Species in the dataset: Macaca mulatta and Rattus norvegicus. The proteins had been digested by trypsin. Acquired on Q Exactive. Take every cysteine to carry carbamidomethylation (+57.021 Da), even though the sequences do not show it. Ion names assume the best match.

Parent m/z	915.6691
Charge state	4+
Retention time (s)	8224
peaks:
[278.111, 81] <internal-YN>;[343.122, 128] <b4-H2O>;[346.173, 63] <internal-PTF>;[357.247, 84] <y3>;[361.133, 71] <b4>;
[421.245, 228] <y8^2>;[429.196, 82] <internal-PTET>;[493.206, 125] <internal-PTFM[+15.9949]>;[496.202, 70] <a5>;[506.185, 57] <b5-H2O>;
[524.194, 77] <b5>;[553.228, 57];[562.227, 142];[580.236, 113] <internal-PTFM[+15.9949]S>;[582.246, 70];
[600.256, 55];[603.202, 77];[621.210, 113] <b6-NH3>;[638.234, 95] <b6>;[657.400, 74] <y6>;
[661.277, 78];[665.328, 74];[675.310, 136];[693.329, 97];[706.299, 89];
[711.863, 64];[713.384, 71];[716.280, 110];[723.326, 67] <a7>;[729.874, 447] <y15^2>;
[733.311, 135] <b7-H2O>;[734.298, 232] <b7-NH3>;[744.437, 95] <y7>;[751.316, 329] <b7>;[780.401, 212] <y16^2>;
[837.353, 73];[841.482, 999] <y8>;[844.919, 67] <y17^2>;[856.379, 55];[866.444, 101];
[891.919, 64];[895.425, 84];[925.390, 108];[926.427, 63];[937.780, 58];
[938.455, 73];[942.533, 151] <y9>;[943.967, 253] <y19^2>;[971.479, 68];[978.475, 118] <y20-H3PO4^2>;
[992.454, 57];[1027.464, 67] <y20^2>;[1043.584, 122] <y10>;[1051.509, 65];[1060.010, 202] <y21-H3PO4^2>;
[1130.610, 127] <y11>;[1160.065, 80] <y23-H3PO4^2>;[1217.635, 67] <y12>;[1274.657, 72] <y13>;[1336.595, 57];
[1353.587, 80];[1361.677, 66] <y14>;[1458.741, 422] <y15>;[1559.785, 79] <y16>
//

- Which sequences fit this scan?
  SGSEYNLPTFM[+15.9949]SLYS[+79.9663]PTETPSGSSTTPSSGRPLK
Reliability: almost certain, 99%
Next best: n/a

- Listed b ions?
  b4, b5, b6 and b7.

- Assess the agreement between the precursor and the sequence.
  theoretical_mz=915.6669; error=+2.4 ppm.